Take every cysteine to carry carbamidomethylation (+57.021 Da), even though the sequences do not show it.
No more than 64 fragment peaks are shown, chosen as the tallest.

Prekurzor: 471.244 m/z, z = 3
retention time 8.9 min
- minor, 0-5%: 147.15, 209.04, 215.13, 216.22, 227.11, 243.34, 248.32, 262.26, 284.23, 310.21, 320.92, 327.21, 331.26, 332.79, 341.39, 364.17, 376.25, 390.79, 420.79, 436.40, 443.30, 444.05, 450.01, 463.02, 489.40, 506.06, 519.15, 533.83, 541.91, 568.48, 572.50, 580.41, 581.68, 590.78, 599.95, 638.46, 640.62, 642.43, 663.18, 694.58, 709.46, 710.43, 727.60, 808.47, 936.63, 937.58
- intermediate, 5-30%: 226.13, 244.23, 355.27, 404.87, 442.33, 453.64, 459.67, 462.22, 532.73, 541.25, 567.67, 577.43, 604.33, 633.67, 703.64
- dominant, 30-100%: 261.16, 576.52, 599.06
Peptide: SKDQLHVDLDNK - secure, 99%
Modified residues: none | Molecular formula: C59H98N18O22 | Backbone bonds with an ion: 10 of 11 | Protein match: RESC1/2 CYTH-like domain-containing protein (Tb07.22O10.680, Q57XL7) | Location: 301-312 | Residues whose order the peaks leave open: Q4-L5
Explained peaks:
576.52  b10^2+
599.06  y10^2+
261.16  y2
453.64  b8-18^2+
355.27  b6^2+
462.22  b8^2+
567.67  b10-18^2+
633.67  b11^2+
244.23  y2-17
604.33  y5
404.87  b7^2+
709.46  b6
420.79  y7^2+
216.22  b2
331.26  b3
572.50  b5
489.40  y4
663.18  y11^2+
147.15  y1
808.47  b7
710.43  b6 M+1
376.25  y3

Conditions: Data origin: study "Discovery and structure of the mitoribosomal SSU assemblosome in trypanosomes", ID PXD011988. The sample derives from Trypanosoma brucei brucei TREU927. Affinity-purified small subunit assembly intermediate of the Trypanosoma brucei mitochondrial ribosome was analysed by LC-MS/MS to inventory mitoribosomal proteins and maturation factors. The inventory supported a cryo-EM structure. No comparison groups are designed. Experimental condition: strain: TREU927; material: affinity-purified mitoribosomal small subunit assembly intermediate. Proteins were digested with trypsin. The measurements were made on LTQ Orbitrap Elite. Fragment tolerance: 0.5 m/z.